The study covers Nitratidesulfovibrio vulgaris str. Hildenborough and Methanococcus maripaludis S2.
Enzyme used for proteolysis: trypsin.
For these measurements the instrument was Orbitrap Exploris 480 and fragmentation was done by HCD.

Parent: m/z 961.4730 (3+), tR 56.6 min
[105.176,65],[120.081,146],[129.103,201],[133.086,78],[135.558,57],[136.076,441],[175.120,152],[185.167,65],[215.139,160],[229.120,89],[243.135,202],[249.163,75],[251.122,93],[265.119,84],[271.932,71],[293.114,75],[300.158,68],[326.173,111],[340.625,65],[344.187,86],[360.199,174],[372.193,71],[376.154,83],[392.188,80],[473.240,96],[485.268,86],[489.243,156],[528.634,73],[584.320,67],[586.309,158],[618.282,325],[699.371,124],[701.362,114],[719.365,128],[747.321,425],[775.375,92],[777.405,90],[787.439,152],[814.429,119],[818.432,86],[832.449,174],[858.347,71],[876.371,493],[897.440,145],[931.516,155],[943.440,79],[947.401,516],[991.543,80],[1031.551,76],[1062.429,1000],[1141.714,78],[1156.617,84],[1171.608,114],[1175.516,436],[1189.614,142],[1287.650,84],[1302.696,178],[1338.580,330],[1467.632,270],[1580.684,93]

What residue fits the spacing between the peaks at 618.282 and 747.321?
Measured gap 129.039 versus residue mass 129.043: a match to glutamate (E).

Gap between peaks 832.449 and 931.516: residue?
A residue mass of 99.068, that of valine (V), matches the observed gap of 99.067.

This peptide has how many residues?
Number of residues: 25.

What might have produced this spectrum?
ELTFLDLVNSGIIEYLDAEEEENAR
Estimated probability: 99%
Other possibilities: none

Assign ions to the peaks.
175.120 (y1) | 360.199 (y3) | 489.243 (y4) | 618.282 (y5) | 747.321 (y6) | 876.371 (y7) | 947.401 (y8) | 1062.429 (y9) | 1175.516 (y10) | 1338.580 (y11) | 1467.632 (y12) | 1580.684 (y13) | 243.135 (b2) | 344.187 (b3) | 719.365 (b6) | 832.449 (b7) | 931.516 (b8) | 1189.614 (b11) | 1302.696 (b12) | 858.347 (y7-18) | 326.173 (b3-18) | 473.240 (b4-18) | 701.362 (b6-18) | 814.429 (b7-18) | 1171.608 (b11-18) | 215.139 (a2) | 229.120 (internal LD) | 265.119 (internal EY-28) | 293.114 (internal EY) | 300.158 (internal LDA) | 120.081 (Imm-F) | 136.076 (Imm-Y)

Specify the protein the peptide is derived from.
DNA-directed RNA polymerase subunit beta (rpoB1, Q6LXI9, Methanococcus maripaludis), residues 86 to 110.

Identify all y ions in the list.
y1, y3, y4, y5, y6, y7, y8, y9, y10, y11, y12 and y13.

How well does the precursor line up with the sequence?
Compared with the calculated m/z (961.4696), the error amounts to +3.6 ppm.

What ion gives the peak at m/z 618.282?
The ion y5 accounts for m/z 618.282: the last 5 residues (EENAR), charge 1+.